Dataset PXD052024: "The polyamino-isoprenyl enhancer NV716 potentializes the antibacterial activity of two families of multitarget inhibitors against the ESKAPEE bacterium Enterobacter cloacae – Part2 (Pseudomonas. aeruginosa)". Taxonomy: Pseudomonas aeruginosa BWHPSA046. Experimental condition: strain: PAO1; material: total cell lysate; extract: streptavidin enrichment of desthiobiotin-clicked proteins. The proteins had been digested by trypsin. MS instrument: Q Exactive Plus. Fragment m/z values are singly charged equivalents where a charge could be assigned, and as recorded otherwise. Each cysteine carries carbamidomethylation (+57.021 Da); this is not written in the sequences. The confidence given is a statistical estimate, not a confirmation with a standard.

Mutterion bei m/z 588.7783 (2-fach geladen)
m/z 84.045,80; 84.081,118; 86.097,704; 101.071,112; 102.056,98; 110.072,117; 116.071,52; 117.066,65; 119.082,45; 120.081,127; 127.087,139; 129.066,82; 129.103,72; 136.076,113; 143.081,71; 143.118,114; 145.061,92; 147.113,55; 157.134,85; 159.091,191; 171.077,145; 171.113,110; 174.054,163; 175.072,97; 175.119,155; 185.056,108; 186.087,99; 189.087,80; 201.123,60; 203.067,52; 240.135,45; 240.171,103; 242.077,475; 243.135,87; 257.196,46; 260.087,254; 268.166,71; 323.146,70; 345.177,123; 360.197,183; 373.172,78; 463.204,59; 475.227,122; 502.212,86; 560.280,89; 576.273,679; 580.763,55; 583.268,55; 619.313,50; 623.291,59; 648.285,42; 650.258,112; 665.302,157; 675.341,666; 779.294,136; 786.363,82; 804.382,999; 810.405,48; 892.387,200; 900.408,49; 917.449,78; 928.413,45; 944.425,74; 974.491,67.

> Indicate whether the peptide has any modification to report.
No, there is none to report.

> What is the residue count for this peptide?
It contains 11 residues.

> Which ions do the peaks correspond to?
y_7+ (804.382), L/I immonium (86.097), y_5+ (576.273), y_6+ (675.341), b_3-H2O+ (242.077), b_3+ (260.087), y_3+ (360.197), y_1+ (175.119), a_4+ (345.177), y_4+ (475.227), internal GL-CO (143.118), internal GL (171.113), b_2-H2O+ (185.056), internal AN (186.087), E immonium (102.056), a_2+ (175.072), internal SG (145.061), internal LE (243.135), b_5+ (502.212), y_7-H2O+ (786.363), E-H2O immonium (84.045), b_4+ (373.172), y_9+ (974.491), internal SG-CO (117.066), internal VT (201.123), b_6-H2O+ (583.268), b_2+ (203.067)

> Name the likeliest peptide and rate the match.
1. DSGLEVTDANR | 0.99

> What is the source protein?
Uncharacterized protein (ALP65_100302, A0A3M5DUP0), residues 81 to 91; it is shared, with other genes numbering 1.

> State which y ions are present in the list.
y1, y3, y4, y5, y6, y7 and y9.

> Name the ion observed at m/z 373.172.
Ion b_4+ is the peak at m/z 373.172: the first 4 residues (DSGL), charge 1+.